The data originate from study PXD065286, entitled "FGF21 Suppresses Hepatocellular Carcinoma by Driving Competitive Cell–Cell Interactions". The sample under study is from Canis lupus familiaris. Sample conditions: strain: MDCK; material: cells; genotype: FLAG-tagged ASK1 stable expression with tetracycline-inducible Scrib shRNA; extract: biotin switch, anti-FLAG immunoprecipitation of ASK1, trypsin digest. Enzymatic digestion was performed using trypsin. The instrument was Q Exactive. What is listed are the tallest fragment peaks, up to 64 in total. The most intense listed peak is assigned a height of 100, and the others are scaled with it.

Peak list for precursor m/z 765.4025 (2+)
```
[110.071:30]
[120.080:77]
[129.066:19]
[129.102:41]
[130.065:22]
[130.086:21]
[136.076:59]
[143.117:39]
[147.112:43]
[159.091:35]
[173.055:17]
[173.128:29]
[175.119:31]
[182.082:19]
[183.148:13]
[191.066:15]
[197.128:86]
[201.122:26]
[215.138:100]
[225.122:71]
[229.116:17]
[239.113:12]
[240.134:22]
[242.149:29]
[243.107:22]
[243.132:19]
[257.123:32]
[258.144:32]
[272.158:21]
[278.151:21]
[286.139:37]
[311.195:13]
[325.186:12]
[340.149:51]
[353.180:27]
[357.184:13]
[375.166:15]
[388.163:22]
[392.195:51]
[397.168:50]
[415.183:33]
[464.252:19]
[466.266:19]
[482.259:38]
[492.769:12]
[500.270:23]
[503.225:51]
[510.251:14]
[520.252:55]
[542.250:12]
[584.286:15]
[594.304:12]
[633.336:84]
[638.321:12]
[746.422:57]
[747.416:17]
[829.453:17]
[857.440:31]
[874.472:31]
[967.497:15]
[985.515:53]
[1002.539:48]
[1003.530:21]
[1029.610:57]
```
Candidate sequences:
1. ELDGIQQLLQNMK (99%)
PTMs: none
Monoisotopic mass: 1528.7919 Da
Mass error: -1.0 ppm
Backbone bonds with an ion: 10 of 12
Precursor neutral mass: 1528.790 Da
Marked peaks:
y_1+ 147.11
y_2+ 278.15
y_3+ 392.20
y_4+ 520.25
y_5+ 633.34
y_6+ 746.42
y_7+ 874.47
y_8+ 1002.54
b_2+ 243.13
b_4+ 415.18
y_1-H2O+ 129.10
y_1-NH3+ 130.09
y_3-NH3+ 375.17
y_4-NH3+ 503.23
y_7-NH3+ 857.44
y_8-NH3+ 985.52
b_2-H2O+ 225.12
b_3-H2O+ 340.15
b_4-H2O+ 397.17
b_5-H2O+ 510.25
b_6-H2O+ 638.32
a_2+ 215.14
int(DG) 173.06
int(LD-CO) 201.12
int(LD) 229.12
int(IQ) 242.15
int(QN) 243.11
int(QQ) 257.12
int(LDG) 286.14